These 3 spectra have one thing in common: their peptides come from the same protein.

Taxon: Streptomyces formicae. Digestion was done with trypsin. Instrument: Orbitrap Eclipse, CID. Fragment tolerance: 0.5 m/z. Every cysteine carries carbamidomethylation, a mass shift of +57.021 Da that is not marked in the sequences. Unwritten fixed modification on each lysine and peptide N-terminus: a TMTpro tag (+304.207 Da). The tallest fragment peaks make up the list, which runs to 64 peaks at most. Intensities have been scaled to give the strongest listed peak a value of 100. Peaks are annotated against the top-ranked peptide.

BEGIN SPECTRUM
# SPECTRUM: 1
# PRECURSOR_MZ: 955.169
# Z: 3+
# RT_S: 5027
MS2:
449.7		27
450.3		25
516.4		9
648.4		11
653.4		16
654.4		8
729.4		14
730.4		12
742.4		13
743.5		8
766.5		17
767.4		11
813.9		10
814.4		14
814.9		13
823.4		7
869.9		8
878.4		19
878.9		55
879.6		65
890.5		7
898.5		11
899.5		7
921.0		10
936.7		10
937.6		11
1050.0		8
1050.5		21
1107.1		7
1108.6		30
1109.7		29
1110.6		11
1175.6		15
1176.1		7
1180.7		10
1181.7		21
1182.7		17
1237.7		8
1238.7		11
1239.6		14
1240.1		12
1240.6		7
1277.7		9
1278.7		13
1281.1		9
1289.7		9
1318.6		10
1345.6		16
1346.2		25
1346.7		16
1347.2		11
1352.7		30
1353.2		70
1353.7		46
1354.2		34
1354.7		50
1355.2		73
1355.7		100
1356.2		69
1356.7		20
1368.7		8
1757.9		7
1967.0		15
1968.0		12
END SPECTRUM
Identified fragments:
y4 516.4
y6 742.4
y7 898.5
y7++ 449.7
y15++ 814.4
y16++ 878.9
y20++ 1050.0
b4 653.4
b5 766.5
b6 823.4
b7 936.7
b9 1108.6
b10 1237.7
b22++ 1239.6
b24++ 1345.6
y10-NH3 1180.7
y11-NH3 or b11-NH3 1277.7
b4 M+1 654.4
b5 M+1 767.4
y7 M+1 899.5
Likeliest peptide: GGYAIGLGDEGGFAPAIDRPEEVLR (prob. 99%)

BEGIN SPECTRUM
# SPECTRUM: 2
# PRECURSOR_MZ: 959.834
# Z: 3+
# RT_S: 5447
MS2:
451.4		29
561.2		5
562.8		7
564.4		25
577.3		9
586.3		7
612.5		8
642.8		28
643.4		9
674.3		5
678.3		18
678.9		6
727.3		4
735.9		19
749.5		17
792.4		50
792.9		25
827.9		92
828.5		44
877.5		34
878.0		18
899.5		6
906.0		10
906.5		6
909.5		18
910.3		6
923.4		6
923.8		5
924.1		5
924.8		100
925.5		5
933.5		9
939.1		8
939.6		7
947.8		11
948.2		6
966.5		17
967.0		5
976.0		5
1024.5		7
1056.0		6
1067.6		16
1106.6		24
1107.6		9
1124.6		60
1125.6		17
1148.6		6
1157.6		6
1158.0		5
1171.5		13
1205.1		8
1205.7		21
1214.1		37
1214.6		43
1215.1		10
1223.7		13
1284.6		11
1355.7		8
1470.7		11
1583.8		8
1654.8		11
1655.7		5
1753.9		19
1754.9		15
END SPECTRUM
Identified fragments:
y1 451.4
y2 564.4
y4 749.5
y5 909.5
y6 966.5
y7 1067.6
y8 1124.6
y8++ 562.8
y9 1223.7
y9++ 612.5
b6 923.4
b7 1024.5
b8 1171.5
b8++ 586.3
b9 1284.6
b9++ 642.8
b10 1355.7
b10++ 678.3
b11 1470.7
b11++ 735.9
b12 1583.8
b12++ 792.4
b13 1654.8
b13++ 827.9
b14 1753.9
b14++ 877.5
b15++ 906.0
b20++ 1157.6
b21++ 1214.6
y8-H2O 1106.6
y9-H2O 1205.7
b17-H2O++ 976.0
b18-H2O++ 1056.0
b20-H2O++ 1148.6
b21-H2O++ 1205.1
y8 M+1 1125.6
b13 M+1 1655.7
b14 M+1 1754.9
Likeliest peptide: SGETEDTFIADLAVGTGCGQLK (prob. 99%)

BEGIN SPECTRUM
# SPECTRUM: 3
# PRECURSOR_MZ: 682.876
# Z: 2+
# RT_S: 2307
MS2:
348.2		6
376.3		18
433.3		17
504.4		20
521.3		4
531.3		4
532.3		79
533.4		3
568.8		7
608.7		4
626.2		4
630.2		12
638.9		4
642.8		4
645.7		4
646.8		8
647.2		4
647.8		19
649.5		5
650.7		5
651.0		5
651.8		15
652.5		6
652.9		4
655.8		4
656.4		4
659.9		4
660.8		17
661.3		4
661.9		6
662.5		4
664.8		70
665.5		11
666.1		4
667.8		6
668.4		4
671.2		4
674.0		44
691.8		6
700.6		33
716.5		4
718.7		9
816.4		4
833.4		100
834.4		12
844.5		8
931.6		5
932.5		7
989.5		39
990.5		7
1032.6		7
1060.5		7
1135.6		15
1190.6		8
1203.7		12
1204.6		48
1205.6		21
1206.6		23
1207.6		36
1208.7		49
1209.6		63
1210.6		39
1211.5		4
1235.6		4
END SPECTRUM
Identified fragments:
y5 521.3
y9 833.4
y10 932.5
y11 989.5
b1 376.3
b2 433.3
b3 532.3
b5 716.5
b7 844.5
b8 931.6
b9 1032.6
b11 1190.6
a1 348.2
a3 504.4
p-H2O++ 674.0
b3 M+1 533.4
y9 M+1 834.4
y11 M+1 990.5
Likeliest peptide: AGVPSGASTGTR (prob. 99%)

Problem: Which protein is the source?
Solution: Enolase (eno, A0A291QCA6).

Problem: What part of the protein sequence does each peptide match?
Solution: AGVPSGASTGTR (35-46), GGYAIGLGDEGGFAPAIDRPEEVLR (198-222), SGETEDTFIADLAVGTGCGQLK (369-390).

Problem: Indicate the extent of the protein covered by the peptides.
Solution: 59 of 422 residues; coverage 14%.